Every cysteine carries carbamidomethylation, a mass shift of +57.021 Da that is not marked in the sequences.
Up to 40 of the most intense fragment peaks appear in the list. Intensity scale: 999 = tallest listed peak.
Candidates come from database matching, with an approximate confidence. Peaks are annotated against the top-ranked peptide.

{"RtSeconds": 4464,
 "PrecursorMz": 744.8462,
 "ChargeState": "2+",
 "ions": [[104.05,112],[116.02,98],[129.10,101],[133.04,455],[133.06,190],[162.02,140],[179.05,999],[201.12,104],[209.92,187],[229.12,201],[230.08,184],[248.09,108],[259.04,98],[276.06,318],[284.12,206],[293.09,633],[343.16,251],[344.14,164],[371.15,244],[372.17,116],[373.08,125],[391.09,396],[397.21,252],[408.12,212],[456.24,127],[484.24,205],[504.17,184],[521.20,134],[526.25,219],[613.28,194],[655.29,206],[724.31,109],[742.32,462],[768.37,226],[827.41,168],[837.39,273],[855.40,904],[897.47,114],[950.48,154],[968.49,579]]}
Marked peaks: y1 179.05, y2 293.09, y3 408.12, y4 521.20, b4 371.15, b5 484.24, b6 613.28, b7 742.32, b8 855.40, b9 968.49, y2-NH3 276.06, y3-NH3 391.09, y4-NH3 504.17, b7-H2O 724.31, b8-H2O 837.39, b9-H2O 950.48, a4 343.16, a5 456.24, a8 827.41, internal LD-CO 201.12, internal LD 229.12, internal DN 230.08, internal PGE 284.12, internal EIE 372.17, internal PGEI 397.21, internal PGEIE 526.25, internal PGEIEE 655.29, C(cam) immonium 133.04
Leading candidate: SPGEIEELILDNC, very strong, 99%
Modifications: only the fixed ones | Calculated mass: 1487.6814 Da | Precursor error: -2.4 ppm | Matched intensity: 84% | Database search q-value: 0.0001 | From protein: Acidic leucine-rich nuclear phosphoprotein 32 family member B-like (LOC116288169, A0A6P8HDY6) | Location: 13-25 | Peptide ends: one end was not made by the enzyme | Residues the ladder does not order: S1-E4

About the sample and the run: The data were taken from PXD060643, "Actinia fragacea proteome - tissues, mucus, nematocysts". The sample comes from Actinia fragacea. For digestion, trypsin was used. Setup: Q Exactive HF, HCD.